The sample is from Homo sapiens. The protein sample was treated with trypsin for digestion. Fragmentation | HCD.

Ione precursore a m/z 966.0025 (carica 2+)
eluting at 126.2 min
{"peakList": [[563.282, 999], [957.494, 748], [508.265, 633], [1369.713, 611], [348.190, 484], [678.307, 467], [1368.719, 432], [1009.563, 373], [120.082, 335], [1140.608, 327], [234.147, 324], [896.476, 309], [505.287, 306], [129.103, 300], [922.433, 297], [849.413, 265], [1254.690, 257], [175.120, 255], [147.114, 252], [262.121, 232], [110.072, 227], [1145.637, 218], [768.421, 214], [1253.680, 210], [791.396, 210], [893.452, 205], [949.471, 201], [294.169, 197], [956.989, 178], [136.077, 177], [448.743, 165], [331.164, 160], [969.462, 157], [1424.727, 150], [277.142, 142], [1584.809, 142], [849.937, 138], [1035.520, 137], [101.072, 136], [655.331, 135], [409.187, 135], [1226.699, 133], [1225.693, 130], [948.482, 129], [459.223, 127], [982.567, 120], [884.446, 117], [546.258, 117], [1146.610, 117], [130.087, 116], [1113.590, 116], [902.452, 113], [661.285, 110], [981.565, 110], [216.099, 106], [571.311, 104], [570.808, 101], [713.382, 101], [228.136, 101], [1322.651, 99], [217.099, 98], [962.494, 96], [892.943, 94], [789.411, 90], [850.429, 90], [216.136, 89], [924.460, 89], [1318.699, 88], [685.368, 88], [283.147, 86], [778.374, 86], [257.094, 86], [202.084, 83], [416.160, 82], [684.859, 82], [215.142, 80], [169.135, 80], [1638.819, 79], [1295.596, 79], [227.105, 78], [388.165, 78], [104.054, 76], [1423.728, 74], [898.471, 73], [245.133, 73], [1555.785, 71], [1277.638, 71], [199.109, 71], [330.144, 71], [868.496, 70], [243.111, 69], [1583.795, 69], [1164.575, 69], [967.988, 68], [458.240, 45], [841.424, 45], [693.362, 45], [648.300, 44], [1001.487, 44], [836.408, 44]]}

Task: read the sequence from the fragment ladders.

For precursor m/z 966.0025 and charge 2+: neutral mass 1929.990 Da.

The y series is read from the C-terminus and starts from water plus a proton (19.018):
y1 147.114: +128.096 = K
y2 234.147: +87.033 = S
y3 348.190: +114.043 = N
y5 563.282: +215.092 = a gap that could be N + T, or Q + S
y6 678.307: +115.025 = D
y7 791.396: +113.089 = L/I
y8 922.433: +131.037 = M
y9 1035.520: +113.087 = L/I
y ion 1423.728: +388.208 = a gap of unknown composition
Subtracting the last y ion from MH+: 507.27 = a gap of unknown composition

b ladder, read from the N-terminal end, beginning with a proton (1.007):
b2 294.169: +293.162 = a gap that could be H + R
b4 508.265: +214.096 = a gap that could be D + V
b5 655.331: +147.066 = F
b6 768.421: +113.090 = L/I
b7 896.476: +128.055 = Q
b8 1009.563: +113.087 = L/I
b9 1140.608: +131.045 = M
b10 1253.680: +113.072 = L/I
b11 1368.719: +115.039 = D
b13 1583.795: +215.076 = a gap that could be N + T, or Q + S
Remainder from the last b ion to MH+ minus water: 329.19 = a gap of unknown composition

Together the steps give {293.162}{214.096}FLQLMLD{215.076}NSK, with each open stretch written as its mass. L = Leu or Ile.

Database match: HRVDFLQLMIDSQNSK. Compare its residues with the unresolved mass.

293.162 Da is HR, whose residues add up to 293.160.
214.096 Da is VD, whose residues add up to 214.095.
215.076 Da is SQ, whose residues add up to 215.091.
Whole peptide: calculated 1929.973 Da, measured 1929.990.

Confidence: 99%
Peak assignments:
Q immonium: 101.072
M immonium: 104.054
H immonium: 110.072
F immonium: 120.082
y1-H2O: 129.103
y1-NH3: 130.087
y1: 147.114
internal NS: 202.084
internal SQ: 216.099
y2-H2O: 216.136
y2: 234.147
internal QN: 243.111
internal LM: 245.133
b2-NH3: 277.142
b2: 294.169
internal SQN: 330.144
y3-NH3: 331.164
y3: 348.190
y4-H2O: 458.240
y4-NH3: 459.223
b8++: 505.287
b4: 508.265
y5-NH3: 546.258
y5: 563.282
b9++: 570.808
b9++ 13C: 571.311
b5: 655.331
y6-NH3: 661.285
y6: 678.307
b11++: 684.859
b6: 768.421
y7: 791.396
b15-NH3++: 884.446
b15++: 892.943
b7: 896.476
y8: 922.433
precursor-H2O++: 956.989
precursor-NH3++: 957.494
a8: 981.565
a8 13C: 982.567
b8: 1009.563
y9: 1035.520
b9: 1140.608
a10: 1225.693
a10 13C: 1226.699
b10: 1253.680
b10 13C: 1254.690
b11: 1368.719
b11 13C: 1369.713
y12: 1423.728
b13: 1583.795